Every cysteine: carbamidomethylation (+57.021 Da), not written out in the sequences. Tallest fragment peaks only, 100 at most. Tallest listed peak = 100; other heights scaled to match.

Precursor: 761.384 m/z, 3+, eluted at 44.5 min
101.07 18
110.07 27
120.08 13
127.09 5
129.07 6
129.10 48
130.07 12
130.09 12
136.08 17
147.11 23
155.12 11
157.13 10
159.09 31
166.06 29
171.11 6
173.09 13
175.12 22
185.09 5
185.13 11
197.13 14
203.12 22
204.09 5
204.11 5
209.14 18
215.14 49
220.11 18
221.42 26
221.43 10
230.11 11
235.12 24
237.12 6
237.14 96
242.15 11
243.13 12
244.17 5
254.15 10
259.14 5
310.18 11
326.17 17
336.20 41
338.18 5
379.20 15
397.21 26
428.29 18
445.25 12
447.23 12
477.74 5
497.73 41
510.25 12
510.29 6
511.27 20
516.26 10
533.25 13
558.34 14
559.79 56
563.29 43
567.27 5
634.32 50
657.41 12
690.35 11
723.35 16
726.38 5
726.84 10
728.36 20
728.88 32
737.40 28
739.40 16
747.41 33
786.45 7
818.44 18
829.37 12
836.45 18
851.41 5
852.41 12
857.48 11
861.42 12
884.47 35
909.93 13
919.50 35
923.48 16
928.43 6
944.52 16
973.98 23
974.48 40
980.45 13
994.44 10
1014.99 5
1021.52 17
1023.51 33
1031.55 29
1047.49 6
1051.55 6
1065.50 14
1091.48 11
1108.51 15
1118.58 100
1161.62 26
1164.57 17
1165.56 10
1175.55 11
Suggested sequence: VHVKDENDQVPHFSQAIYR [secure, 99%]
Mods: none
Chemical formula: C101H152N30O31
Calculated monoisotopic mass: 2281.1240 Da
Matched intensity: 38%
Taxon: Homo sapiens
Residues the ladder does not order: E6-Q9, S14-I17
Peak identities: immonium Q 101.07; immonium H 110.07; immonium F 120.08; immonium Y 136.08; y(1) 175.12; a(2) 209.14; b(2) 237.14; b(3) 336.20; y(2) 338.18; y(8)^2 511.27; b(9)^2 533.25; y(9)^2 559.79; y(18)^3 728.36; y(6) 737.40; y(14)^2 852.41; y(7) 884.47; y(15)^2 909.93; y(16)^2 973.98; y(16)^2 iso1 974.48; y(17)-17^2 1014.99; y(8) 1021.52; y(17)^2 1023.51; b(9)-18 1047.49; b(9) 1065.50; y(9) 1118.58; b(10) 1164.57

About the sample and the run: Organism: Homo sapiens. Sample conditions: material: kidney tissue; method: LC-MS/MS, Q Exactive HF. Frag. method: HCD.